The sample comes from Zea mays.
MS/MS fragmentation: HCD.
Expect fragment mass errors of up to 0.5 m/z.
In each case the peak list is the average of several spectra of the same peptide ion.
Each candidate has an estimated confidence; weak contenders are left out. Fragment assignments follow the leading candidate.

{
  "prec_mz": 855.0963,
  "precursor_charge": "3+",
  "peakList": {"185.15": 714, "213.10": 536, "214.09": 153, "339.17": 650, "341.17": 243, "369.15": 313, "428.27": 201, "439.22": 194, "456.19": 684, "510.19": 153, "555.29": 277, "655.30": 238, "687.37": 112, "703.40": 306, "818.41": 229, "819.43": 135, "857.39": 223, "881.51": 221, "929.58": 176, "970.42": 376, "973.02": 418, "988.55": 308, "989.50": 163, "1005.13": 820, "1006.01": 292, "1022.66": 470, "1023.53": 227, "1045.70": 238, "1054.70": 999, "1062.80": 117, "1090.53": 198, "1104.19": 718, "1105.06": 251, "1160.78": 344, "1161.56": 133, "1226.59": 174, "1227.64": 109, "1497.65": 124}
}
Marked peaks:
1054.70: y(19)++
1005.13: y(18)++
1104.19: y(20)++
456.19: b(4)
339.17: b(3)-H2O
1160.78: y(21)++
988.55: y(9)
703.40: y(6)
555.29: b(5)
1045.70: y(19)-H2O++
818.41: y(7)
428.27: a(4)
439.22: b(4)-NH3
1226.59: y(11)
989.50: y(9) isotope
819.43: y(7) isotope
687.37: y(12)++
1227.64: y(11) isotope
Assignment: DKLVVSTSC(cam)SLM(ox)HTAVDLVNETK, probability 90%
Elemental formula: C107H183N29O39S2 | Calculated monoisotopic mass: 2562.2669 Da | Residues whose order the peaks leave open: D1-K2, S6-L11, H13-T14, A15-V16, L18-K23